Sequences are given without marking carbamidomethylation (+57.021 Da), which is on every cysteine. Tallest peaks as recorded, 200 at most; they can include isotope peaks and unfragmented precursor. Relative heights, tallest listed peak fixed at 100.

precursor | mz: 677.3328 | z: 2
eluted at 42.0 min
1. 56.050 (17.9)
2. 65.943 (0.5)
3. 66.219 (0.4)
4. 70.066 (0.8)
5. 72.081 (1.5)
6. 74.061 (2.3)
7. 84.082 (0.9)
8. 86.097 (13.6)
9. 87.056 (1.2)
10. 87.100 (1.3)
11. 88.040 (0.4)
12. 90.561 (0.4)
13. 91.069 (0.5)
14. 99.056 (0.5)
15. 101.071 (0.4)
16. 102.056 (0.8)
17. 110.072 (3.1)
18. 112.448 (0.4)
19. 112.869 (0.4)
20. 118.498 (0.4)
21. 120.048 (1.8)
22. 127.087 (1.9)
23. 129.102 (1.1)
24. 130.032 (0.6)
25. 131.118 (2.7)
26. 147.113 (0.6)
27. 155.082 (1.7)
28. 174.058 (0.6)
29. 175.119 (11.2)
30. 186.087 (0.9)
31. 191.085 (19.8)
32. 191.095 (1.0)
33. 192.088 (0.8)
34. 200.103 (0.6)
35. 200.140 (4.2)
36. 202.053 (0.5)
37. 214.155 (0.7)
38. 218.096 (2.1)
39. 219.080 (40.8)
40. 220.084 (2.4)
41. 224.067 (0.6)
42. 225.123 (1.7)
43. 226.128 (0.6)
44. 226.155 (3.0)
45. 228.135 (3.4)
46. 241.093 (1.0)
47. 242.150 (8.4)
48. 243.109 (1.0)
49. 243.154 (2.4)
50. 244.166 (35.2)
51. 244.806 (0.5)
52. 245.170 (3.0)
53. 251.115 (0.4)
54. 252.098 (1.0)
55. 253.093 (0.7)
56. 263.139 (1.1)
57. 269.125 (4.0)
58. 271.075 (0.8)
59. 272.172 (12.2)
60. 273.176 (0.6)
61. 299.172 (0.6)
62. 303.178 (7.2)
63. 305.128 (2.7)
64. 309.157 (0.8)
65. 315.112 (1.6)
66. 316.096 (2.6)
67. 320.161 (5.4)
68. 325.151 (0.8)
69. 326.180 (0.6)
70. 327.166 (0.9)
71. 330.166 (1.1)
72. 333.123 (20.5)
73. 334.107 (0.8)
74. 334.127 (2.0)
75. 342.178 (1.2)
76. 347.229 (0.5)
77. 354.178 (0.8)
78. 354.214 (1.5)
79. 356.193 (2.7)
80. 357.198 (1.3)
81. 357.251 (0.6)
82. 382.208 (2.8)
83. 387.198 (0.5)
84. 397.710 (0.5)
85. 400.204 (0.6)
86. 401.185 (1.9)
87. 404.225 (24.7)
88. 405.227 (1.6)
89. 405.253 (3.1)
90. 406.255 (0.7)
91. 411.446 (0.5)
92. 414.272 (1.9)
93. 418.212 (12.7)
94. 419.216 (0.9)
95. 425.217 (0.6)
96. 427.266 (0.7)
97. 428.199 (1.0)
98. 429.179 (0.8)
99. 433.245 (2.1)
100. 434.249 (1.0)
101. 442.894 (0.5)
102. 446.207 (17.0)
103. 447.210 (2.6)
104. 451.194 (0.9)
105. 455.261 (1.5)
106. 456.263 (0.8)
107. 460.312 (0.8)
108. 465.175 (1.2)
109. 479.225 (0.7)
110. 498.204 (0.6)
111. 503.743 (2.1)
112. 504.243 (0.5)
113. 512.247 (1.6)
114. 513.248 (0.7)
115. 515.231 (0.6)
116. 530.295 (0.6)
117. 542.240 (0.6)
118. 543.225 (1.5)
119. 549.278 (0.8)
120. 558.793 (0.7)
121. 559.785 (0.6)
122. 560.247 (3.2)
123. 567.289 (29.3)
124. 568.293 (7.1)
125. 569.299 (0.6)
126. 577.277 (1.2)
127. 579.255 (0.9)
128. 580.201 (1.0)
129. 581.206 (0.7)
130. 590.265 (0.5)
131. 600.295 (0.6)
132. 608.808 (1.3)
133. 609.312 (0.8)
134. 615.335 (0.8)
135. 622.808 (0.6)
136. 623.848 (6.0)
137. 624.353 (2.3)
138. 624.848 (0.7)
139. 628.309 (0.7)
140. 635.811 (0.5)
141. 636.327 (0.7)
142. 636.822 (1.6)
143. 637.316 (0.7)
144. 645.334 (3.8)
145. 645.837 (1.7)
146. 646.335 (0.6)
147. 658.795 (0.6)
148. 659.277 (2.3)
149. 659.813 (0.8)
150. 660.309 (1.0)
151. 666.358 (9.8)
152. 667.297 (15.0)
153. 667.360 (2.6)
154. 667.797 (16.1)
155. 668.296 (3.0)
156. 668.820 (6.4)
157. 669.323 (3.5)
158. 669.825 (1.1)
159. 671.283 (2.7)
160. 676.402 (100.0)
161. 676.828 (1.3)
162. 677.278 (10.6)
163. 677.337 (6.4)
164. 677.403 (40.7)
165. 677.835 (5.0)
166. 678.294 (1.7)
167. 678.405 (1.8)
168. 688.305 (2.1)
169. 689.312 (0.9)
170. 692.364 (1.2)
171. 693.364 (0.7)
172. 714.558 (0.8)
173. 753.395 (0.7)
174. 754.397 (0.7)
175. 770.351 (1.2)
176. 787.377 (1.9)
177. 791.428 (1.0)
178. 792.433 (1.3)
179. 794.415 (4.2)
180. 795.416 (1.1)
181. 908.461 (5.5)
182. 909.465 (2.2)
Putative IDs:
1. M(+15.99)ANINQVYTQR (prob. 99%)
Modifications: oxidation on M1
Calculated monoisotopic mass: 1352.6507 Da
Error: +0.3 ppm
Matched intensity: 47%
Protein: Proteasome subunit alpha type (CNAG_04001, J9VJB8)
Location: 115-125
Species: Cryptococcus neoformans
Residues whose order the peaks leave open: M1-A2
What each peak is: 72.081 (imm(V)), 74.061 (imm(T)), 86.097 (imm(L/I)), 87.056 (imm(N)), 87.100 (imm(L/I) isotope), 101.071 (imm(Q)), 120.048 (a1), 155.082 (b2-64), 175.119 (y1), 186.087 (internal AN), 191.085 (a2), 192.088 (a2 isotope), 200.140 (internal NI-28), 219.080 (b2), 220.084 (b2 isotope), 228.135 (internal NI), 243.109 (internal NQ), 263.139 (internal VY), 269.125 (b3-64), 299.172 (internal ANI), 303.178 (y2), 305.128 (a3), 315.112 (b3-18), 316.096 (b3-17), 333.123 (b3), 334.127 (b3 isotope), 342.178 (internal NIN), 356.193 (internal INQ), 357.198 (internal INQ isotope), 382.208 (b4-64), 387.198 (y3-17), 397.710 (y6^2), 404.225 (y3), 405.227 (y3 isotope), 418.212 (a4), 419.216 (a4 isotope), 428.199 (b4-18), 429.179 (b4-17), 446.207 (b4), 447.210 (b4 isotope), 455.261 (internal INQV), 456.263 (internal INQV isotope), 542.240 (b5-18), 543.225 (b5-17), 549.278 (y4-18), 559.785 (y9-17^2), 560.247 (b5), 567.289 (y4), 568.293 (y4 isotope), 569.299 (y4 2nd isotope), 645.334 (parent-64^2), 645.837 (parent-64^2 isotope), 646.335 (parent-64^2 2nd isotope), 666.358 (y5), 667.360 (y5 isotope), 668.820 (parent-17^2), 669.323 (parent-17^2 isotope), 669.825 (parent-17^2 2nd isotope), 671.283 (b6-17), 677.337 (parent^2), 677.835 (parent^2 isotope), 688.305 (b6), 689.312 (b6 isotope), 770.351 (b7-17), 787.377 (b7), 794.415 (y6), 795.416 (y6 isotope), 908.461 (y7), 909.465 (y7 isotope)

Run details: The sample originates from Cryptococcus neoformans VNI. The sample: strain: clinical isolate 2807 (VNI); material: cytoplasmic protein extract of yeast cells; medium: minimal medium. Protease used: trypsin. The instrument used was Q Exactive HF.